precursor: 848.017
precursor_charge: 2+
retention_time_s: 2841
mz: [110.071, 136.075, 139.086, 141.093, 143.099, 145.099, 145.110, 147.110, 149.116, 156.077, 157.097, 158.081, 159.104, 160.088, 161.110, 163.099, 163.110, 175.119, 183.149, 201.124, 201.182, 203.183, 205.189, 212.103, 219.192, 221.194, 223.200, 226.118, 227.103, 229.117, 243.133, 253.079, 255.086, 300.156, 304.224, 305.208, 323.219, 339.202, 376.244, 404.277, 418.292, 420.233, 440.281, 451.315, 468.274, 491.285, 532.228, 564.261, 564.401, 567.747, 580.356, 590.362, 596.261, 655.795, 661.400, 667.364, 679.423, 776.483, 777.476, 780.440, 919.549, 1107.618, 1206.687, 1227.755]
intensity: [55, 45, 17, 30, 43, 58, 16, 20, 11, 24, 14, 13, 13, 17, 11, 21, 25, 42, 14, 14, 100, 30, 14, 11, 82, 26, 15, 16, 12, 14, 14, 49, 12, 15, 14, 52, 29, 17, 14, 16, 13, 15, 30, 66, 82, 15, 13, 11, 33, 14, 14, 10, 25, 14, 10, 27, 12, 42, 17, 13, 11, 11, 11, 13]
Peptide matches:
1. [+304.2054]-YPQLLPDIK[+304.2054] (0.98)
Modified residues: an iTRAQ 8-plex tag on the N-terminus and an iTRAQ 8-plex tag on K9
Formula: C66[13C]14H131N17[15N]2O20
Intensity explained: 22%
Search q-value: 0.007
Order taken from the database: P2-L5
Assigned peaks: 468.274 [b1], 451.315 [y1], 136.075 [imm(Y)], 776.483 [y4], 564.401 [y2], 440.281 [a1], 339.202 [internal PQL], 1227.755 [y8], 679.423 [y3], 919.549 [b5]

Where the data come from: Species sampled: Penaeus vannamei. Experimental condition: material: hepatopancreas; treatment: white spot syndrome virus infection; time: 12 h post infection. The protease used was trypsin. MS/MS acquired on Q Exactive HF.